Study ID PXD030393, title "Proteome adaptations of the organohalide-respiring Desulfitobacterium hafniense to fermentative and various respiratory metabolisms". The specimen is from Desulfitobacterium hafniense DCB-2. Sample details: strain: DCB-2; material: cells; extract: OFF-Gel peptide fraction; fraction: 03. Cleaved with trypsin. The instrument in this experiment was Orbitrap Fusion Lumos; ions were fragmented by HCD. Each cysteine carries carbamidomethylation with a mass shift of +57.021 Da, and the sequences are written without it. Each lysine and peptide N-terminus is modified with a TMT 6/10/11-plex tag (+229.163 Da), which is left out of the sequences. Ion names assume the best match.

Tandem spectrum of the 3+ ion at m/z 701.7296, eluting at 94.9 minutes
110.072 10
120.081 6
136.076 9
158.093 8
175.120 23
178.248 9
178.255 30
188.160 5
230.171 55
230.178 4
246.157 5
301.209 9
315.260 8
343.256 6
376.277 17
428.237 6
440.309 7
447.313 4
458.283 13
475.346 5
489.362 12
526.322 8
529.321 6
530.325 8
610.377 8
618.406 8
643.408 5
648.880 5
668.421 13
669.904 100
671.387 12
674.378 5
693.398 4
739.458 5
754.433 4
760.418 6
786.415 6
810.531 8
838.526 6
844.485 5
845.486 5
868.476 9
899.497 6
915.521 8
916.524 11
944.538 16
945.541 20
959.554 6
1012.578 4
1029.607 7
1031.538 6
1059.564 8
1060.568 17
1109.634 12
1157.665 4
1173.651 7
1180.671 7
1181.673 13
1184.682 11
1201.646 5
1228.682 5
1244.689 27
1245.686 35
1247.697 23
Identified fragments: 376.277: y1; 489.362: y2; 618.406: y3; 959.554: y6; 301.209: b1; 526.322: b3; 754.433: b5; 868.476: b6; 1031.538: b7; 1201.646: b9; 1173.651: a9; 110.072: imm(H); 120.081: imm(F); 136.076: imm(Y); 230.171: whole tag
Likeliest peptide: APQIDNYLGFHEIK
Certainty: 0.90
Mods: only the fixed ones
Formula: C92[13C]8H153N21[15N]2O26
Error: +4.9 ppm
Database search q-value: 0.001
Organism: Desulfitobacterium hafniense